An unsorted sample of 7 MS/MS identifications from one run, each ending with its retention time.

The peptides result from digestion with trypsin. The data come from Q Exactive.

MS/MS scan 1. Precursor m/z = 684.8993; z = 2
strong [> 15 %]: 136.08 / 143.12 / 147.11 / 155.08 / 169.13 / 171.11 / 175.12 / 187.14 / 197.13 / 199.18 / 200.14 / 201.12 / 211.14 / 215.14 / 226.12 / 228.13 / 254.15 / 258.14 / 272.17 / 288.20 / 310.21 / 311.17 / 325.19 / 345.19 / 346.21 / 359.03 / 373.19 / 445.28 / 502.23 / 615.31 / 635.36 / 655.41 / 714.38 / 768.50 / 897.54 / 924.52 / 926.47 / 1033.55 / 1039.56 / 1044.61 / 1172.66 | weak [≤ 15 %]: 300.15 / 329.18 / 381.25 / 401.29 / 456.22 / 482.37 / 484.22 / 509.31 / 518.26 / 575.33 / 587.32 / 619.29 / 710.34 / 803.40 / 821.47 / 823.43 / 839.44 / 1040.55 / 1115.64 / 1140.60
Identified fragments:
147.11: y(1)
346.21: y(3)
445.28: y(4)
655.41: y(6)
768.50: y(7)
897.54: y(8)
1044.61: y(9)
1115.64: y(10)
1172.66: y(11)
635.36: y(12)(2+)
197.13: b(2)
254.15: b(3)
325.19: b(4)
714.38: b(7)
924.52: b(9)
258.14: y(2)-NH3
329.18: y(3)-NH3
169.13: a(2)
226.12: PGA internal
310.21: PLV internal
373.19: PGAF internal
381.25: PLVA internal
502.23: PGAFE internal
509.31: PLVAQ internal
615.31: PGAFEI internal
Leading candidate: VPGAFEIPLVAQK
Estimated probability: 99%
RT: 76.5 min

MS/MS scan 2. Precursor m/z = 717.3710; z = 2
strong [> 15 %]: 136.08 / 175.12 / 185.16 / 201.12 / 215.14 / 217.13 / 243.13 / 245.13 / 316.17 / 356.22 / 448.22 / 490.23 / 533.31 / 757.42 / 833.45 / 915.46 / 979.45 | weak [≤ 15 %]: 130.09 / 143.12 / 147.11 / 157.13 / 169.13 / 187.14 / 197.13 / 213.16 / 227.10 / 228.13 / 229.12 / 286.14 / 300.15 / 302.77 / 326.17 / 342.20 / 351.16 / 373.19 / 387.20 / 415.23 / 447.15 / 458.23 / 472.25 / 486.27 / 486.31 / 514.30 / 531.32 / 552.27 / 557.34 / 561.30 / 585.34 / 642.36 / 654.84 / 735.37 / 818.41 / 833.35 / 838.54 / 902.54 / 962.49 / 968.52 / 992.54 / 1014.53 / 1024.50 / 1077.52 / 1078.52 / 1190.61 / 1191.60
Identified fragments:
147.11: y(1)
533.31: y(5)
735.37: y(7)
979.45: y(9)
490.23: y(9)(2+)
1078.52: y(10)
1191.60: y(11)
243.13: b(2)
356.22: b(3)
130.09: y(1)-NH3
201.12: y(2)-NH3
915.46: y(9)-CH4SO
458.23: y(9)-CH4SO(2+)
1014.53: y(10)-CH4SO
215.14: a(2)
316.17: PFA internal
342.20: EIV internal
387.20: PFAA internal
447.15: PM(+15.99)SD internal
Leading candidate: LEIVPM(+15.99)SDPFAAK
Estimated probability: 99%
RT: 66.7 min

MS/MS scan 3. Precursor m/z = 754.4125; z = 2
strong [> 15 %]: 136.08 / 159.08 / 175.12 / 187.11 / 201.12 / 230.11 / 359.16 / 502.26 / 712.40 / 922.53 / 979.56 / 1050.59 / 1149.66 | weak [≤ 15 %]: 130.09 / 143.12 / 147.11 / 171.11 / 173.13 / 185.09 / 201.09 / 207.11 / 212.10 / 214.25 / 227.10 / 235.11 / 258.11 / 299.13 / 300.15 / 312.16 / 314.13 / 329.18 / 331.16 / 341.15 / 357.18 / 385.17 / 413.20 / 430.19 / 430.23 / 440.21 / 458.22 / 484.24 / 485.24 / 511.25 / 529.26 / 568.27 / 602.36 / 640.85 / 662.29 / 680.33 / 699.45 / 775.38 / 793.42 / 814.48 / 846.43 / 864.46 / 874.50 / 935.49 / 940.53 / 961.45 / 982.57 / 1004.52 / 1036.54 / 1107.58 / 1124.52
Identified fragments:
175.12: y(1)
502.26: y(4)
712.40: y(6)
922.53: y(8)
979.56: y(9)
1050.59: y(10)
1149.66: y(11)
159.08: b(2)
230.11: b(3)
359.16: b(4)
458.22: b(5)
529.26: b(6)
485.24: y(4)-NH3
212.10: b(3)-H2O
341.15: b(4)-H2O
440.21: b(5)-H2O
511.25: b(6)-H2O
568.27: b(7)-H2O
331.16: a(4)
430.23: a(5)
143.12: VA-CO internal
171.11: VA internal
201.09: AE internal
258.11: GAE internal
300.15: AEV internal
357.18: GAEV internal
Leading candidate: TGAEVAGPIPLPTER
Estimated probability: 99%
RT: 61.5 min

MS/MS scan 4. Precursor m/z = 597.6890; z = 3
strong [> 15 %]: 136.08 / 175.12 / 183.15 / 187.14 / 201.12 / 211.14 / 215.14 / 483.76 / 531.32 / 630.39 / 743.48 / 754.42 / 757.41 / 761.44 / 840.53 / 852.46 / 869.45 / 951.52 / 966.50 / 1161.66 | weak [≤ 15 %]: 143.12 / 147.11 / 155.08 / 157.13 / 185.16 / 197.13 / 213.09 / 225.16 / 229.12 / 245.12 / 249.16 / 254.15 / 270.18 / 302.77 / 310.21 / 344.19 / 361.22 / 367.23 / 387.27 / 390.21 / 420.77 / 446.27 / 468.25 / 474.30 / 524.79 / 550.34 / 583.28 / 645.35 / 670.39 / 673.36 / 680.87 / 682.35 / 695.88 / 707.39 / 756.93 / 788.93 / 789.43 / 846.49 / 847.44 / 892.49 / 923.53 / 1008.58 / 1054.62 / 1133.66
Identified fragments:
175.12: y(1)
361.22: y(3)
474.30: y(4)
531.32: y(5)
630.39: y(6)
743.48: y(7)
840.53: y(8)
420.77: y(8)(2+)
1054.62: y(10)
761.44: y(14)(2+)
846.49: y(16)(2+)
270.18: b(3)
367.23: b(4)
852.46: b(8)
951.52: b(9)
524.79: b(10)(2+)
1161.66: b(11)
245.12: y(2)-NH3
344.19: y(3)-NH3
923.53: a(9)
1133.66: a(11)
183.15: LP-CO internal
197.13: PV internal
211.14: LP internal
310.21: LPV internal
468.25: PVRD internal
583.28: PVRDD internal
682.35: PVRDDV internal
Leading candidate: VGLPVRDDVPLVGIVSR
Estimated probability: 99%
RT: 75.7 min

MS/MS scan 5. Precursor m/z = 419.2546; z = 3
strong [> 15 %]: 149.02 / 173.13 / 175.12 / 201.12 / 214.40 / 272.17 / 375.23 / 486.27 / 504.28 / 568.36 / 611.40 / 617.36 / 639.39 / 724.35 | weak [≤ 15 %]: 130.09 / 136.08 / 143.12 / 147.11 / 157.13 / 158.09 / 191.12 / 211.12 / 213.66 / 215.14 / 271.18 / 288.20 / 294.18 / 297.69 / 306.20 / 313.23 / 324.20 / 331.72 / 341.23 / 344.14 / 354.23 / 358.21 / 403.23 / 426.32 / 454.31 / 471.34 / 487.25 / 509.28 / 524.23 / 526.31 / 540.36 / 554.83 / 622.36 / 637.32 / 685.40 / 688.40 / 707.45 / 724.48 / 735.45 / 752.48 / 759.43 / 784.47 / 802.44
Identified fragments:
175.12: y(1)
288.20: y(2)
375.23: y(3)
504.28: y(4)
617.36: y(5)
688.40: y(6)
802.44: y(7)
341.23: b(3)
454.31: b(4)
568.36: b(5)
639.39: b(6)
752.48: b(7)
158.09: y(1)-NH3
271.18: y(2)-NH3
358.21: y(3)-NH3
486.27: y(4)-H2O
487.25: y(4)-NH3
211.12: b(2)-NH3
324.20: b(3)-NH3
622.36: b(6)-NH3
735.45: b(7)-NH3
313.23: a(3)
426.32: a(4)
540.36: a(5)
611.40: a(6)
724.48: a(7)
173.13: SI-CO internal
201.12: SI internal
Leading candidate: ARIINALESIR
Estimated probability: 99%
RT: 57.5 min

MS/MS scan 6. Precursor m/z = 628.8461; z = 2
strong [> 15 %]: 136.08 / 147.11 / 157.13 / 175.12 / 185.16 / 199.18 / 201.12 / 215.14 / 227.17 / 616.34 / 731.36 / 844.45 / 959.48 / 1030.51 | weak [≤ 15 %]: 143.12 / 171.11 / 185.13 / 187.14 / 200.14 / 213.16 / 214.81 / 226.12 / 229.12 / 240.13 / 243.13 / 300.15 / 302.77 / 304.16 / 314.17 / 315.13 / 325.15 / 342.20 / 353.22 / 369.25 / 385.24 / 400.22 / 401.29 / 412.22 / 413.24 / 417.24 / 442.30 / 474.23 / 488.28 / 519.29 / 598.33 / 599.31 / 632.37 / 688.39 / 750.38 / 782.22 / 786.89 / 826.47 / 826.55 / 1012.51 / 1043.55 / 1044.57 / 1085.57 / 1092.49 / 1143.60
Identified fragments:
175.12: y(1)
304.16: y(2)
417.24: y(3)
488.28: y(4)
616.34: y(5)
731.36: y(6)
844.45: y(7)
959.48: y(8)
1030.51: y(9)
1143.60: y(10)
227.17: b(2)
413.24: b(4)
400.22: y(3)-NH3
598.33: y(5)-H2O
599.31: y(5)-NH3
1012.51: y(9)-H2O
199.18: a(2)
385.24: a(4)
157.13: LA-CO internal
185.13: LA internal
201.12: DI-CO internal
215.14: LE-CO internal
229.12: DI internal
243.13: LE internal
300.15: LAD internal
314.17: ALE internal
315.13: DQA internal
Leading candidate: LLADIDQALER
Estimated probability: 99%
RT: 65.0 min

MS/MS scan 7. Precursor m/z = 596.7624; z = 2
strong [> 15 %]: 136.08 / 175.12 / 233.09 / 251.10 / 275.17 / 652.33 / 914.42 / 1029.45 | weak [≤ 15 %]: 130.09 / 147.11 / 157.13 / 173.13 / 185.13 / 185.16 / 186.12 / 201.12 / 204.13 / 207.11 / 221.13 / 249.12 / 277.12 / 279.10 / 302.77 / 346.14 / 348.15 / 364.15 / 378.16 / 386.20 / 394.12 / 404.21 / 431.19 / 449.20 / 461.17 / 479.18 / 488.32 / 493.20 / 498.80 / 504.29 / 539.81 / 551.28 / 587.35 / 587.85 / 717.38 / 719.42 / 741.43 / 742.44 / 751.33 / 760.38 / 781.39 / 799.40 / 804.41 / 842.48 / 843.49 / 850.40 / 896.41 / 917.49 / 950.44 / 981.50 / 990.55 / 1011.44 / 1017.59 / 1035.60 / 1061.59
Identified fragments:
147.11: y(1)
204.13: y(2)
275.17: y(3)
404.21: y(4)
551.28: y(5)
652.33: y(6)
799.40: y(7)
914.42: y(8)
1029.45: y(9)
279.10: b(2)
394.12: b(3)
130.09: y(1)-NH3
186.12: y(2)-H2O
386.20: y(4)-H2O
781.39: y(7)-H2O
896.41: y(8)-H2O
449.20: y(8)-NH3(2+)
1011.44: y(9)-H2O
251.10: a(2)
221.13: FT-CO internal
249.12: FT internal
277.12: FE internal
346.14: DFT-H2O internal
348.15: FEA internal
364.15: DFT internal
479.18: DDFT internal
136.08: immonium Y
Leading candidate: YDDFTFEAGK
Estimated probability: 99%
RT: 51.8 min